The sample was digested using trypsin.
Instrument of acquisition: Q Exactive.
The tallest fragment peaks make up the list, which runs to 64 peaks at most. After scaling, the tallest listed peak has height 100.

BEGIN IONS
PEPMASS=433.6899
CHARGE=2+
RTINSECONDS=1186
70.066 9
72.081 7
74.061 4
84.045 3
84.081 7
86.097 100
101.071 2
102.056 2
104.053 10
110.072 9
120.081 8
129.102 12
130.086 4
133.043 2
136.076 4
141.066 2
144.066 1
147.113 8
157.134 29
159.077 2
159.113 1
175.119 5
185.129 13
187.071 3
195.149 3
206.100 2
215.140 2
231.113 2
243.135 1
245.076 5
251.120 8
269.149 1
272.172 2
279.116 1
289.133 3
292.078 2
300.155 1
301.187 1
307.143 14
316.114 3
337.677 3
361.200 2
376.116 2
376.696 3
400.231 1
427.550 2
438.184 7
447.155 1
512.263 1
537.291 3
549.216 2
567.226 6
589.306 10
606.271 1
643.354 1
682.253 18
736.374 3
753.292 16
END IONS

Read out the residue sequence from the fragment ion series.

Precursor at m/z 433.6899 and 2+, hence neutral mass 865.365 Da.

Take water plus a proton (19.018) as the start and read the y series from the C-terminus:
y1 147.113: +128.095 = K
y2 307.143: +160.030 = C(+57.02)
y3 438.184: +131.041 = M
y4 567.226: +129.042 = E
y5 682.253: +115.027 = D
y6 753.292: +71.039 = A
Subtract the last y ion from the whole peptide (MH+): 113.08 = L/I

From the N-terminus, the b series, with one proton (1.007) as its origin:
b2 185.129: +184.122 = a gap that fits A + L/I (order open)
b3 300.155: +115.026 = D

The peptide assignment is LADEMC(+57.02)K, for which the calculated mass is 865.367 Da. Telling L from I takes more than these masses.

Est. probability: 0.99
Assignments: [(84.045, "immonium E-H2O"), (84.081, "immonium K-NH3"), (86.097, "immonium L/I"), (102.056, "immonium E"), (104.053, "immonium M"), (129.102, "y1-H2O"), (130.086, "y1-NH3"), (133.043, "immonium C(cam)"), (147.113, "y1"), (157.134, "a2"), (159.077, "internal AD-CO"), (185.129, "b2"), (187.071, "internal AD"), (245.076, "internal DE"), (289.133, "y2-H2O"), (292.078, "internal MC(+57.02)"), (300.155, "b3"), (307.143, "y2"), (316.114, "internal ADE"), (376.116, "internal DEM"), (438.184, "y3"), (447.155, "internal ADEM"), (549.216, "y4-H2O"), (567.226, "y4"), (682.253, "y5"), (753.292, "y6")]